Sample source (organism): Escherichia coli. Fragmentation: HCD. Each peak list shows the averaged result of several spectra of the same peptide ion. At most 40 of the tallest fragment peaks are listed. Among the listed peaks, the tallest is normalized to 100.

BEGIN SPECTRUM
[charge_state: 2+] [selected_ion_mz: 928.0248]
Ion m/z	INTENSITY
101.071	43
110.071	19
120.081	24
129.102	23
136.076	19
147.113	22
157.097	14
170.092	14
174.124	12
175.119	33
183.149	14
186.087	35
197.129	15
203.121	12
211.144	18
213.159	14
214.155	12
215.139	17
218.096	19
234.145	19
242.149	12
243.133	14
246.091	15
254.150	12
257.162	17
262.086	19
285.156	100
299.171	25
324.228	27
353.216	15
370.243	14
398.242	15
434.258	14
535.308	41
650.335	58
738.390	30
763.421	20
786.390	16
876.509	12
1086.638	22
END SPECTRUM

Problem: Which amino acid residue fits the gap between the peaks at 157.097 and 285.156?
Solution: The observed gap, 128.059, agrees with the residue mass of glutamine (Q), 128.059.

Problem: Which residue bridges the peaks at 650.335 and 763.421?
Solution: The separation is 113.086, consistent with leucine or isoleucine (L/I) at residue mass 113.084.

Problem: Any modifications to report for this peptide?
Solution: Yes. Mods: deamidation on N12.

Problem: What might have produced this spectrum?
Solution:
1. VGQILEEPLLIN(deam)TSLSK (confidence 0.99)

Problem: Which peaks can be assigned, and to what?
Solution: y1 = 147.113, y2 = 234.145, y4 = 434.258, y5 = 535.308, y6 = 650.335, y7 = 763.421, y8 = 876.509, y10 = 1086.638, b2 = 157.097, b3 = 285.156, b4 = 398.242, a2 = 129.102, a3 = 257.162, a4 = 370.243, int. PL-CO = 183.149, int. GQ = 186.087, int. PL = 211.144, int. QI-CO = 214.155, int. LE-CO = 215.139, int. QI = 242.149, int. LE = 243.133, int. GQI = 299.171, int. PLL = 324.228, imm Q = 101.071

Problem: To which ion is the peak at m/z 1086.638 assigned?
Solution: Peak at m/z 1086.638, assigned y10: the last 10 residues (PLLINTSLSK), charge 1+.